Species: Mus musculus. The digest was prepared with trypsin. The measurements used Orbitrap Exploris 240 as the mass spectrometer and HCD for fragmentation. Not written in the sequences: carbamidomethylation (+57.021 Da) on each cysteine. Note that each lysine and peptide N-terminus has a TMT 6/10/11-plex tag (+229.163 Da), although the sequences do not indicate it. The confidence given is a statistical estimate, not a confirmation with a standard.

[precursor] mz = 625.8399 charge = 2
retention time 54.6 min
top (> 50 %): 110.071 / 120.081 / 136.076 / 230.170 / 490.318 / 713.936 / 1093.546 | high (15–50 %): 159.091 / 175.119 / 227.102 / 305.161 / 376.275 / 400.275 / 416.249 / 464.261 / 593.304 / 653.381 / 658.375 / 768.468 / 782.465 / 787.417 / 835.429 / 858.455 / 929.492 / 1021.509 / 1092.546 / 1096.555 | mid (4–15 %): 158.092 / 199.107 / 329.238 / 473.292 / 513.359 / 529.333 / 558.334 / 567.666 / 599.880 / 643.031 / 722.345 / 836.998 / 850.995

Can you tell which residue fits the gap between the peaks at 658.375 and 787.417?
For a gap of 129.042, the match is glutamate (E), with residue mass 129.043.

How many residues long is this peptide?
Residues: 8.

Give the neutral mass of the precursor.
The expression (m/z − 1.00728) × 2 evaluates to 1249.665 Da.

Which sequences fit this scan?
WIEEAAFR [0.99]

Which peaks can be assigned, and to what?
230.170 tag ion, 120.081 immonium F, 175.119 y1, 787.417 b4, 858.455 b5, 929.492 b6, 464.261 y4, 835.429 y7, 416.249 b1, 159.091 immonium W, 658.375 b3, 593.304 y5, 305.161 y2-NH3, 529.333 b2, 722.345 y6, 158.092 y1-NH3

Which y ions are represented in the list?
y1, y4, y5, y6 and y7.

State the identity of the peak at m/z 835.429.
The peak at m/z 835.429 comes from y7, that is, the last 7 residues (IEEAAFR), charge 1+.